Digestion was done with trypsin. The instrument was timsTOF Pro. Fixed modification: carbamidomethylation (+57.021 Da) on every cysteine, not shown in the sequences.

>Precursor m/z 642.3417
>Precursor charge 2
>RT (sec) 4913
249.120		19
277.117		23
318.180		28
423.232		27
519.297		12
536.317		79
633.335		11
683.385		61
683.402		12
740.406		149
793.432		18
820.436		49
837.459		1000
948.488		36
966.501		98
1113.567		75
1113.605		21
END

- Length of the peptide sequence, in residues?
  11 residues.

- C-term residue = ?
  Arginine (R)

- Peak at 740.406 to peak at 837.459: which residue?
  Delta = 97.053; match: proline (P) (residue mass 97.053).

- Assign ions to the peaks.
  y3 +TFR (423.23); y4 +I (536.32); y5 +F (683.39); y6 +G (740.41); y7 +P (837.46); y8 +E (966.50); y9 +F (1113.57); b3 +GIF (318.18); y7-NH3 (820.44); y8-H2O (948.49); prec-H2O 2+ (633.34); internal TF (249.12); internal FE (277.12)

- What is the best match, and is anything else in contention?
  GIFEPGFITFR (good, 85%) or GLFEPGFITFR (speculative, 10%)

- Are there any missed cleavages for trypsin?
  None were missed.

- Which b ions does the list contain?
  b3.